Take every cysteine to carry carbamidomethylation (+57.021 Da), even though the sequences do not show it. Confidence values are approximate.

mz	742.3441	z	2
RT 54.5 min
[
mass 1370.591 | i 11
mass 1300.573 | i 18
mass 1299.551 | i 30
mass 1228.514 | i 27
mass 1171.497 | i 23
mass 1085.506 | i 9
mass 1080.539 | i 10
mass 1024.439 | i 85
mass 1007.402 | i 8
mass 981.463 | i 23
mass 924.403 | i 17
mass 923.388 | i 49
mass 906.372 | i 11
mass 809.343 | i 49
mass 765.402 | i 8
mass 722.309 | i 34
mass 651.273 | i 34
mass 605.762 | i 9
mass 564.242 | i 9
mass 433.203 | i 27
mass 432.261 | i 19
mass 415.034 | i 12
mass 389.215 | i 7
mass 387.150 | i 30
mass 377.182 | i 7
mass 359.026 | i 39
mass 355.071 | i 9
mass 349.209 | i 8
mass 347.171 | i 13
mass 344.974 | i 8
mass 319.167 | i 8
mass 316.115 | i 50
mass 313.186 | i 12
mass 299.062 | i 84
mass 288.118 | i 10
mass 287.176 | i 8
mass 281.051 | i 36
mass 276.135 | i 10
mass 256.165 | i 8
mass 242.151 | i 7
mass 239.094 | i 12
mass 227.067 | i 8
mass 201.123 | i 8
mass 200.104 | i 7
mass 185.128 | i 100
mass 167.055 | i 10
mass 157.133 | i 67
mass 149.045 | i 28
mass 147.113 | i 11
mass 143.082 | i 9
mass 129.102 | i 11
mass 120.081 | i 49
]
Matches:
1) IAAGFTNSASMNGDK 0.99
Modified residues: none
Formula: C61H98N18O23S
Monoisotopic mass: 1482.6773 Da
Matched intensity: 59%
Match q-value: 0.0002
Observed mass: 1482.674 Da
Residues the ladder does not order: N12-D14
Ions assigned: 147.113 (y1), 433.203 (y4), 564.242 (y5), 651.273 (y6), 722.309 (y7), 809.343 (y8), 923.388 (y9), 1024.439 (y10), 1171.497 (y11), 1228.514 (y12), 1299.551 (y13), 1370.591 (y14), 185.128 (b2), 256.165 (b3), 313.186 (b4), 129.102 (y1-18), 906.372 (y9-17), 1007.402 (y10-17), 605.762 (y12-18(2+)), 157.133 (a2), 143.082 (internal-AA), 200.104 (internal-AAG), 276.135 (internal-AGF), 347.171 (internal-AAGF), 377.182 (internal-AGFT), 120.081 (immonium F)

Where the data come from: The enzyme used for digestion was trypsin. Run on Q Exactive HF, fragmented with HCD.